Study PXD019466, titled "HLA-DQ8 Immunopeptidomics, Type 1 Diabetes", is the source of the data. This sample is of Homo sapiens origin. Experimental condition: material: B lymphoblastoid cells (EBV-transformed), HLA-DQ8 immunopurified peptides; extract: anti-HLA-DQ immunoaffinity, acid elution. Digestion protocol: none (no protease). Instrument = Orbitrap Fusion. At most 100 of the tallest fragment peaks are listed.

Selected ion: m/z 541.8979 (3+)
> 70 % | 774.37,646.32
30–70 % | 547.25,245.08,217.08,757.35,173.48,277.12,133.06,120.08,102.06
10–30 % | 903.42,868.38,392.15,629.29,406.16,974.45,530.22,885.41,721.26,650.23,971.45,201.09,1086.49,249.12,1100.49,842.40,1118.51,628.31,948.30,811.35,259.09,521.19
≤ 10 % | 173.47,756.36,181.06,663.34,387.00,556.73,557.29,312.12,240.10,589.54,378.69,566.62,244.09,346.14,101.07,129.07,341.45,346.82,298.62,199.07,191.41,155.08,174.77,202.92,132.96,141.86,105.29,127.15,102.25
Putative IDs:
1. DEFEEAEQVREEN (very strong)
Molecular formula: C66H98N18O30
Matched intensity: 74%
Backbone bonds with an ion: 9 of 12
Protein's organism: Homo sapiens
Observed mass: 1622.672 Da
Assigned peaks:
- 101.07: Imm-Q
- 102.06: Imm-E
- 120.08: Imm-F
- 133.06: y1
- 201.09: internal EA
- 217.08: a2
- 244.09: y2-H2O
- 245.08: b2
- 249.12: internal EF-CO
- 259.09: internal EE
- 277.12: internal EF
- 378.69: y6-H2O(2+)
- 392.15: b3
- 406.16: internal EFE
- 521.19: b4
- 530.22: y4-NH3
- 547.25: y4
- 628.31: y5-H2O
- 629.29: y5-NH3
- 646.32: y5
- 650.23: b5
- 721.26: b6
- 756.36: y6-H2O
- 757.35: y6-NH3
- 774.37: y6
- 885.41: y7-H2O
- 903.42: y7
- 974.45: y8
- 1086.49: y9-NH3